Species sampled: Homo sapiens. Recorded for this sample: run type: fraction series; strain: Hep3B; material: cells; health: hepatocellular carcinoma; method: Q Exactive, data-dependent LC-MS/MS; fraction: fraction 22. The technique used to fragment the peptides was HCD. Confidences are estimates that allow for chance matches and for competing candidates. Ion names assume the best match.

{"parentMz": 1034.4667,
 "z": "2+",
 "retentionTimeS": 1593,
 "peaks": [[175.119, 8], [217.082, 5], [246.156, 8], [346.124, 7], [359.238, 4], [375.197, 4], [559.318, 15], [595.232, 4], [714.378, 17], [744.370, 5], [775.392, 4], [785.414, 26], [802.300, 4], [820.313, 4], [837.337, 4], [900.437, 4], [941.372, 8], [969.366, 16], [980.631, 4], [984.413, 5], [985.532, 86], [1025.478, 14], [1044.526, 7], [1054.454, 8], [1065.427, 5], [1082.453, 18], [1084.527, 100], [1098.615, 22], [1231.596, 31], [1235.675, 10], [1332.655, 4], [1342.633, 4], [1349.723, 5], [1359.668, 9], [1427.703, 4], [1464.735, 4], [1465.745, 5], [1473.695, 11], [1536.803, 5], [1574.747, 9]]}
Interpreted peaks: y1 +R at 175.119, y2 +A at 246.156, y3 +E at 375.197, y6 +PLE at 714.378, y7 +A at 785.414, y8 +D at 900.437, y10 +PS at 1084.527, y11 +F at 1231.596, y13 +NQ at 1473.695, y14 +T at 1574.747, b6 at 595.232, b8 +NQ at 837.337, b9 +F at 984.413, y12-NH3 at 1342.633, b8-NH3 at 820.313
Candidate: DGSSFTNQFPSDAPLEEAR (99%)
Molecular formula: C88H130N24O34
Calculated monoisotopic mass: 2066.9181 Da
Precursor mass error: +0.3 ppm
Intensity explained: 46%
Backbone bonds with an ion: 10 of 18
Protein's organism: Homo sapiens
Precursor neutral mass: 2066.919 Da